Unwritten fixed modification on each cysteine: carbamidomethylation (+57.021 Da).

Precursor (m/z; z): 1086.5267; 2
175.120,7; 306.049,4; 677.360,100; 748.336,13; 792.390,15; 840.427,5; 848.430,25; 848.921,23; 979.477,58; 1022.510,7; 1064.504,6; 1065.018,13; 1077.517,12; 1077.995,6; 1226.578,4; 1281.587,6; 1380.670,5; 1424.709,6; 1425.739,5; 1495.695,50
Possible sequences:
* VDFDRDVVFTWN(+0.98)GTTSGVR, high
Modifications: deamidation on N12; Formula: C96H142N26O32; Theoretical neutral mass: 2171.0283 Da; Share of listed intensity explained: 80%; Backbone bonds with an ion: 7 of 18; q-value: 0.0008; Taxon: Brucella abortus; Stretches of unproven order: V1-D2, F3-D4, R5-D6, F9-W11, G13-V18
Assignments: 175.12 is y1, 677.36 is y7, 748.34 is b6, 792.39 is y8, 848.43 is y15 2+, 979.48 is y17 2+, 1077.52 is precursor-H2O 2+, 1226.58 is y11, 1380.67 is b11, 1424.71 is y13, 1495.70 is b12

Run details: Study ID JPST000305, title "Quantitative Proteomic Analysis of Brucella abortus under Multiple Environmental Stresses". Source species: Brucella abortus. Sample details: strain: 104-M; material: cells. Proteolysis was carried out with trypsin. Recorded on Q Exactive.